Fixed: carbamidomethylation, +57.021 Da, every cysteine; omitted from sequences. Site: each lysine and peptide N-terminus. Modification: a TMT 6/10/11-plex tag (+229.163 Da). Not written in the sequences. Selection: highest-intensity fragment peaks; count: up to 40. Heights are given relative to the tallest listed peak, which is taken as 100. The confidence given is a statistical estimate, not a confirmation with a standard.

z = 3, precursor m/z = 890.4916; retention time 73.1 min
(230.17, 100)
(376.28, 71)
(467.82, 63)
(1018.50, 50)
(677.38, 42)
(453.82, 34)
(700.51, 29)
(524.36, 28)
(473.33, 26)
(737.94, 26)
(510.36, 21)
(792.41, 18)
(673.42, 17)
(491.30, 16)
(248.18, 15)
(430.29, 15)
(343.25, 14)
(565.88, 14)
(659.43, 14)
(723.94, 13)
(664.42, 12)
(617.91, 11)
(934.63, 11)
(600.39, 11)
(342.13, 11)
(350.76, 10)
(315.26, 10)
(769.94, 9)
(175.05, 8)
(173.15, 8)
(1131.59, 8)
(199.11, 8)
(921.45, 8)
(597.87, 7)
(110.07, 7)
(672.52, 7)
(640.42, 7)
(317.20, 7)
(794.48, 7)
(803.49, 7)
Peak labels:
* 110.07 = immonium H
* 230.17 = tag ion
* 315.26 = a1+
* 342.13 = internal PED
* 343.25 = b1+
* 350.76 = b2++
* 376.28 = y1+
* 467.82 = b4++
* 491.30 = y2+
* 524.36 = b5++
* 597.87 = b6++
* 672.52 = a2+
* 677.38 = y3+
* 700.51 = b2+
* 769.94 = b9++
* 792.41 = y4+
* 921.45 = y5+
* 934.63 = b4+
* 1018.50 = y6+
* 1131.59 = y7+
Top candidate: IKPHLM[Oxidation]SQELPEDWDK
How sure: almost certain
Modified residues: oxidation on M6
Elemental formula: C112[13C]12H196N25[15N]3O34S
Monoisotopic mass: 2668.4503 Da
Backbone bonds with an ion: 12 of 15
From protein: Protein disulfide-isomerase (P4HB, P07237)
Species: Homo sapiens

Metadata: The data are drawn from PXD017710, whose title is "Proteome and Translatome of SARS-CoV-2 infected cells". Taxon: Homo sapiens. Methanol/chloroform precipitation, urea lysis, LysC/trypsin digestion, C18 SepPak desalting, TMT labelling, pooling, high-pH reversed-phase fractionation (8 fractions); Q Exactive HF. Sample conditions: run type: fraction series; material: cells; fraction: 5. Protease for the digest: trypsin. Setup: Q Exactive HF, HCD.